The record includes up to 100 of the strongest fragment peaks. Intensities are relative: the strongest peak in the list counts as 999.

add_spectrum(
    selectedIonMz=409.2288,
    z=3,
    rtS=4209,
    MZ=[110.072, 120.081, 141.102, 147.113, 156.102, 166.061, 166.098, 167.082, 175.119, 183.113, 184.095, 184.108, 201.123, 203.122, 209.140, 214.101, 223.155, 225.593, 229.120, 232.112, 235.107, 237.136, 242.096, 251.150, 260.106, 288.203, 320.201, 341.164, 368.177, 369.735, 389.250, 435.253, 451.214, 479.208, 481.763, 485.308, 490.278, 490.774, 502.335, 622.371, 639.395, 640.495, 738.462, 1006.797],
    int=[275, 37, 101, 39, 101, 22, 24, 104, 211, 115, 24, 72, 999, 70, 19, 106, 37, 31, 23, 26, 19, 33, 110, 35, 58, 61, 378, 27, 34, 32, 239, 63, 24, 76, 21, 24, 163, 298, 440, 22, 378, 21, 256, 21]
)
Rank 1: DLQMVHLTLR
Match confidence: very strong, 99%
Chemical formula: C53H92N16O15S
Intensity explained: 78%
Precursor neutral mass: 1224.665 Da
Stretches of unproven order: D1-L2
Fragment assignments:
110.072 imm. H
175.119 y1
201.123 a2
209.140 int. VH-CO
223.155 int. HL-CO
229.120 b2
232.112 int. QM-CO
237.136 int. VH
251.150 int. HL
260.106 int. QM
288.203 y2
320.201 y5(2+)
368.177 int. MVH
369.735 y6(2+)
389.250 y3
435.253 y7(2+)
485.308 y4-NH3
490.278 y8-H2O(2+)
490.774 y8-NH3(2+)
502.335 y4
622.371 y5-NH3
639.395 y5
738.462 y6

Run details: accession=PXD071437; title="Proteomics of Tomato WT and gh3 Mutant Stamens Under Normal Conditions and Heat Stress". The biological source of the sample is Solanum lycopersicum. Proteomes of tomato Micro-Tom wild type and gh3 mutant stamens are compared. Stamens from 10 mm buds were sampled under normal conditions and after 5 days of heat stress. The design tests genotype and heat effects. Sample details: strain: Micro-Tom; material: stamens from 10 mm floral buds. Protease used: trypsin. Data acquired on Q Exactive.